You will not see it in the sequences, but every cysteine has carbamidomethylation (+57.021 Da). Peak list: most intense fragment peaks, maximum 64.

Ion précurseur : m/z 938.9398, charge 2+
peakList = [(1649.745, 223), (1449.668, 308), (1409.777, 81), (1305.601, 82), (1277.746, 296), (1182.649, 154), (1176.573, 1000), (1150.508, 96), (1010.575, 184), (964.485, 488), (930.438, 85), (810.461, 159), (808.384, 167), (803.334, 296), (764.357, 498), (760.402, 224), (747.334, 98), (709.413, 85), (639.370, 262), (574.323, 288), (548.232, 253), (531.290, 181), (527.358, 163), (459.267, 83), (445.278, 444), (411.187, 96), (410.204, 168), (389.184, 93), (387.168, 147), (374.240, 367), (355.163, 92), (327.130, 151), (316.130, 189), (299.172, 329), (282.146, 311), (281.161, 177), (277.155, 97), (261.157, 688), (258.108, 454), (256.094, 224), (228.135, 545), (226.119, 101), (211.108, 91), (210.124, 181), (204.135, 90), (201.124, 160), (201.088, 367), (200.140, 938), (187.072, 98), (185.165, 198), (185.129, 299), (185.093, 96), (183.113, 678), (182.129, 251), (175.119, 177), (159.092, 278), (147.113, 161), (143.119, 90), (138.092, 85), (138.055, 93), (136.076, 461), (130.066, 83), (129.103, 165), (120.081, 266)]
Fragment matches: 147.113 (y1), 204.135 (y2), 261.157 (y3), 374.240 (y4), 445.278 (y5), 574.323 (y6), 760.402 (y7), 964.485 (y9), 1176.573 (y11), 1449.668 (y14), 1649.745 (y16), 228.135 (b2), 299.172 (b3), 129.103 (y1-H2O), 210.124 (b2-H2O), 211.108 (b2-NH3), 281.161 (b3-H2O), 282.146 (b3-NH3), 410.204 (b4-H2O), 411.187 (b4-NH3), 200.140 (a2), 185.129 (AL internal), 187.072 (EG internal), 201.088 (AE internal), 258.108 (AEG internal), 316.130 (WE internal), 387.168 (WEA internal), 120.081 (immonium F), 159.092 (immonium W)
Top hit: QVAEGSEPDGFWEALGGK
Match probability: 99%
Modified residues: none | Elemental formula: C83H121N21O29 | Calculated monoisotopic mass: 1875.8639 Da | Error: +0.6 ppm | Explained intensity: 60% | Bond coverage: 12 of 17 | Protein's organism: Homo sapiens | Order not shown by the fragments: Q1-V2, G5-E7, P8-D9, G10-F11

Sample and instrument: Sample: Homo sapiens. Digested with trypsin. The data come from Q Exactive HF.